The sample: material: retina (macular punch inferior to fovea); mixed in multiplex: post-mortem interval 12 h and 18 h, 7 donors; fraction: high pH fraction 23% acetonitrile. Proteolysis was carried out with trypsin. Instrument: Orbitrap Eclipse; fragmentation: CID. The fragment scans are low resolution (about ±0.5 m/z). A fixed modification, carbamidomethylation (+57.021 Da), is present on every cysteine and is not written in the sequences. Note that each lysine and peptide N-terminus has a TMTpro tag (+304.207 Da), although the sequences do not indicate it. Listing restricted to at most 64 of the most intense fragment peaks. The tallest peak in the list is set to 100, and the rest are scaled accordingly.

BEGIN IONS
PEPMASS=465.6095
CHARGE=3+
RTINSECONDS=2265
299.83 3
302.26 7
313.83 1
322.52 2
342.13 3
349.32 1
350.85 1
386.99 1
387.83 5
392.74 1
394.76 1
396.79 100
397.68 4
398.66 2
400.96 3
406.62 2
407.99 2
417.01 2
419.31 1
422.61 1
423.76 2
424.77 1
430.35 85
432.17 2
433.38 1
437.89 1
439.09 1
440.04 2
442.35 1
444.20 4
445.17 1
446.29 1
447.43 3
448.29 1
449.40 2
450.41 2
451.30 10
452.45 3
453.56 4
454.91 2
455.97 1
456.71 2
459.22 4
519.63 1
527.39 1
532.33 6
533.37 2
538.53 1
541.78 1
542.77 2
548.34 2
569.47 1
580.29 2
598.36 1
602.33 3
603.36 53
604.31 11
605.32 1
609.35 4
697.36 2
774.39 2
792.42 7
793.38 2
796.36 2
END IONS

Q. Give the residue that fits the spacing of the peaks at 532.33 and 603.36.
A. Here the gap is 71.03, a match for alanine (A) with its residue mass of 71.04.

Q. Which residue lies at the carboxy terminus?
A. Lysine, K.

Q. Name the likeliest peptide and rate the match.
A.
- NLAPDEK	98%

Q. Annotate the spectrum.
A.
y_1	451.30
y_4	792.42
y_4(2+)	396.79
y_5(2+)	432.17
b_2	532.33
b_3	603.36
y_1 13C	452.45
b_2 13C	533.37
b_3 13C	604.31
y_4 13C	793.38

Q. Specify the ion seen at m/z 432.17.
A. m/z 432.17 is y_5(2+): the last 5 residues (APDEK), charge 2+.

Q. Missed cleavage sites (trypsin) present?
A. None were missed.

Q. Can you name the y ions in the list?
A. y1, y4 and y5.